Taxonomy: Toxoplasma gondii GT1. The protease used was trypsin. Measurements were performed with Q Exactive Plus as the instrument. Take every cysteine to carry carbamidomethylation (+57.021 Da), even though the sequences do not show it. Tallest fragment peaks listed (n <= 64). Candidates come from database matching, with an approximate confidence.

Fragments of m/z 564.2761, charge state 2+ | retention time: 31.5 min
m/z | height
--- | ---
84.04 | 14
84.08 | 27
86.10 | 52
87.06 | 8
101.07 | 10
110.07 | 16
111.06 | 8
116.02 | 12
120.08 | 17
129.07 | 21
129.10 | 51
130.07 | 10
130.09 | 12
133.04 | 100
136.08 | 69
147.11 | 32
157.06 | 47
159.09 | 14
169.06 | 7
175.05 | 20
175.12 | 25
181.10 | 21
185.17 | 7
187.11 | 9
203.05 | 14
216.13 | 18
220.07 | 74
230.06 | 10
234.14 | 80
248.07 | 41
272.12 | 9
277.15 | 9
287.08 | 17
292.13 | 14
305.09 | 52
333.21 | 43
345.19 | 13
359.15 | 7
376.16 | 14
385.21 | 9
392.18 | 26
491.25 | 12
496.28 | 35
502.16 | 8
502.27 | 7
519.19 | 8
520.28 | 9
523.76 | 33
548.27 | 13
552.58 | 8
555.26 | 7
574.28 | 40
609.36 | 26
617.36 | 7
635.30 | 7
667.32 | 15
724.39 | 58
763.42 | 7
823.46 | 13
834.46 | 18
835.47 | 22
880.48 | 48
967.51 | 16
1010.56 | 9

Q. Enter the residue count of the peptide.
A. 10 amino acid residues.

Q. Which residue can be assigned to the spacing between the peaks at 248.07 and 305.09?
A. Peak-to-peak difference 57.02; matches glycine (G), residue mass 57.02.

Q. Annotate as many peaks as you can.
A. {"y1+": 147.11, "y2+": 234.14, "y3+": 333.21, "y4+": 496.28, "y5+": 609.36, "y6+": 724.39, "y7+": 823.46, "y8+": 880.48, "y9+": 967.51, "b2+": 248.07, "b3+": 305.09, "b5+": 519.19, "y1-H2O+": 129.10, "y1-NH3+": 130.09, "y2-H2O+": 216.13, "b2-H2O+": 230.06, "b3-H2O+": 287.08, "a1+": 133.04, "a2+": 220.07, "parent-H2O++": 555.26, "VS internal": 187.11, "GVD internal": 272.12, "LY internal": 277.15, "GVDL internal": 385.21, "DLY internal": 392.18, "VDLY internal": 491.25, "imm. K-NH3": 84.08, "imm. L/I": 86.10, "imm. Y": 136.08}

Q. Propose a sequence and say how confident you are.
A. CSGVDLYVSK
Chance of being right: 0.99